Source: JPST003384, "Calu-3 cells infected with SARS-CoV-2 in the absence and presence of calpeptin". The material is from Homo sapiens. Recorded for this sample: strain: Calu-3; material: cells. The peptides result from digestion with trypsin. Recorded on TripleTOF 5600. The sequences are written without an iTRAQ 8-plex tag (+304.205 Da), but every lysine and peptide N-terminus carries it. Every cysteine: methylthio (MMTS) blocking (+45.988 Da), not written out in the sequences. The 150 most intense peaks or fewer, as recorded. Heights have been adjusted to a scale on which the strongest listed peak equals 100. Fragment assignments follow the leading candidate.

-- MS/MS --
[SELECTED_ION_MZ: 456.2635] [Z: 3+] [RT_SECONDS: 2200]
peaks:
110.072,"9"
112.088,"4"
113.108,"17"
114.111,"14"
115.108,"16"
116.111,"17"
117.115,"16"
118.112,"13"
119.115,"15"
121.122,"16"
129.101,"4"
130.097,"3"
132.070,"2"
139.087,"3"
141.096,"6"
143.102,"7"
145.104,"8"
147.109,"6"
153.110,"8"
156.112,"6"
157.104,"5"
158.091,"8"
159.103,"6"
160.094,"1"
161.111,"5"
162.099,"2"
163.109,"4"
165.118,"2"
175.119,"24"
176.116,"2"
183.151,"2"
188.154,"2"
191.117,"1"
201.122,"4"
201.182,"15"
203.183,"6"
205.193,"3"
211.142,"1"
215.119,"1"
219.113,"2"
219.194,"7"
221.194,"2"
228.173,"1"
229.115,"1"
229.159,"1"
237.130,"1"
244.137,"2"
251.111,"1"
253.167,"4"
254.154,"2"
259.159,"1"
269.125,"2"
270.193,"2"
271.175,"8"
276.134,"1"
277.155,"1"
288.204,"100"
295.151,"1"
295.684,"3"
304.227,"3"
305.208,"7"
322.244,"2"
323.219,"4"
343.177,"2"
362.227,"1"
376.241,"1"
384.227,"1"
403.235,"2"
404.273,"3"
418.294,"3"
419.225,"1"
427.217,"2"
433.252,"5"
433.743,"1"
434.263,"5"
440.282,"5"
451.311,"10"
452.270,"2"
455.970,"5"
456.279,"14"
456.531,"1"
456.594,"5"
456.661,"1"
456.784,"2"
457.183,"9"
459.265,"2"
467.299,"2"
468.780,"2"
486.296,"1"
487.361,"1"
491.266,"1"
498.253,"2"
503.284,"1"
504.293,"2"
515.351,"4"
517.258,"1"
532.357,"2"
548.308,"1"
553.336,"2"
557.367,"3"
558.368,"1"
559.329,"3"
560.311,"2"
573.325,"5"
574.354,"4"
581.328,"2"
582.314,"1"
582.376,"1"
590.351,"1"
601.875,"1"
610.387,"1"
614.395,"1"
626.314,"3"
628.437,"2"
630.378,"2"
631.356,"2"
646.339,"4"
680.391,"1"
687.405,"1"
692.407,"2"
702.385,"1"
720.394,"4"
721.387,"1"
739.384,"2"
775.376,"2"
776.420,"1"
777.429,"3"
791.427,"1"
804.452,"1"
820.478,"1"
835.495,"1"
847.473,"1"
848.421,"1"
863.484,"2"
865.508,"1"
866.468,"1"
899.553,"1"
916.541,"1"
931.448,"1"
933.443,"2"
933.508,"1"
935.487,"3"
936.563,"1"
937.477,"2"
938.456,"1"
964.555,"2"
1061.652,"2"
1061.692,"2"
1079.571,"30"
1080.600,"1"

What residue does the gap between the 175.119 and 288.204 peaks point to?
A gap of 113.085 fits leucine or isoleucine (L/I), residue mass 113.084.

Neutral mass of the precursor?
From (m/z − 1.00728) × 3 we get 1365.769 Da.

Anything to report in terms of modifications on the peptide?
No, none.

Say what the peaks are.
y(1) = 175.119; y(2) = 288.204; y(3) = 403.235; y(5) = 559.329; y(7) = 777.429; b(1) = 434.263; b(2) = 590.351; b(2)^2 = 295.684; b(5)^2 = 433.252; b(6) = 964.555; b(7) = 1079.571; y(1)-17 = 158.091; y(2)-18 = 270.193; y(2)-17 = 271.175; b(2)-17 = 573.325; b(3)-17 = 720.394; b(4)-17 = 791.427; b(5)-18 = 847.473; a(6) = 936.563; int FA-28 = 191.117; int FA = 219.113; int FAG = 276.134; R-17 immonium = 112.088; reporter = 113.108; reporter = 114.111; reporter = 115.108; reporter = 116.111; reporter = 117.115; reporter = 118.112; reporter = 119.115; reporter = 121.122

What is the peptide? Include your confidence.
* ERFAGVDIR - firm

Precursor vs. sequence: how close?
m/z calculated: 456.2630. Resulting error: +1.1 ppm.

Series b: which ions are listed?
b1, b2, b5, b6 and b7.

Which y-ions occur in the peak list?
y1, y2, y3, y5 and y7.

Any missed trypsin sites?
Number missed: 1, directly after R2.